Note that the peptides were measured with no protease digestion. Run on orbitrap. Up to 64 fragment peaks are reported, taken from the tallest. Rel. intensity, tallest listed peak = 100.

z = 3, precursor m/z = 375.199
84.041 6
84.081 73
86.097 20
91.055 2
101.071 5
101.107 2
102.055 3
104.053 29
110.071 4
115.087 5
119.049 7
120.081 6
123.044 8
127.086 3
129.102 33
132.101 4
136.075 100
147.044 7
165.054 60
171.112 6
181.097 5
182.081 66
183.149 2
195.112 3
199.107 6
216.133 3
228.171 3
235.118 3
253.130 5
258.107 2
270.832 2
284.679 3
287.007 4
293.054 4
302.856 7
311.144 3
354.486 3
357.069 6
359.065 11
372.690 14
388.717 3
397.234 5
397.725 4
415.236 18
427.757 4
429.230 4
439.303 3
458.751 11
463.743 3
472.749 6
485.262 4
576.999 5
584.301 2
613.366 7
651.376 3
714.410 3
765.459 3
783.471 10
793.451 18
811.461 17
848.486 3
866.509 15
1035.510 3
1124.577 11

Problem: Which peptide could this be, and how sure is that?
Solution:
1) KVKQEPTMY - 99%

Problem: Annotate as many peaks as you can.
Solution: 136.075 [immonium Y] | 84.081 [immonium K-NH3] | 182.081 [y_1] | 104.053 [immonium M] | 793.451 [b_7-H2O] | 811.461 [b_7] | 783.471 [a_7] | 613.366 [b_5] | 101.071 [immonium Q] | 397.234 [b_7-H2O 2+] | 397.725 [b_7-NH3 2+] | 228.171 [b_2] | 102.055 [immonium E] | 101.107 [a_1]

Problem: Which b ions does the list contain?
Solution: b2, b5 and b7.

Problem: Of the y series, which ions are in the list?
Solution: y1.

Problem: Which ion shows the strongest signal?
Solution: Identity of m/z 136.075: immonium Y - the immonium ion of tyrosine.